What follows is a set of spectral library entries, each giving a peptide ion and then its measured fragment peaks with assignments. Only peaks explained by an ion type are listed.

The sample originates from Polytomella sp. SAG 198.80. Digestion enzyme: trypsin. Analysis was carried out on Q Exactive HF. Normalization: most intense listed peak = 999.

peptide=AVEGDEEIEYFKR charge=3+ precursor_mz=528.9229
picco 136.0757 int. 44 = immonium Y
picco 143.1180 int. 105 = a2
picco 171.1128 int. 35 = b2
picco 175.1189 int. 102 = y1
picco 431.1391 int. 31 = EGDE internal
picco 450.2791 int. 55 = y3
picco 613.3452 int. 299 = y4
picco 742.3929 int. 999 = y5
picco 855.4717 int. 531 = y6
picco 984.5146 int. 393 = y7
Estimated probability: 99%

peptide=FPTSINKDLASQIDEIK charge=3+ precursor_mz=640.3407
picco 120.0807 int. 228 = immonium F
picco 129.1020 int. 115 = y1-H2O
picco 147.1124 int. 77 = y1
picco 173.1282 int. 77 = SI-CO internal
picco 201.1223 int. 66 = SI internal
picco 217.1333 int. 79 = a2
picco 228.1334 int. 57 = IN internal
picco 260.1960 int. 107 = y2
picco 358.1626 int. 75 = IDE internal
picco 371.2289 int. 116 = y3-H2O
picco 389.2405 int. 57 = y3
picco 504.2661 int. 213 = y4
picco 617.3516 int. 304 = y5
picco 687.3542 int. 112 = y12++
picco 745.4015 int. 220 = y6
picco 787.4174 int. 234 = y14++
picco 832.4373 int. 999 = y7
picco 837.9387 int. 313 = y15++
picco 885.4573 int. 243 = b8-H2O
picco 903.4746 int. 949 = b8
picco 1016.5535 int. 323 = b9
picco 1131.5891 int. 938 = y10
Estimated probability: 99%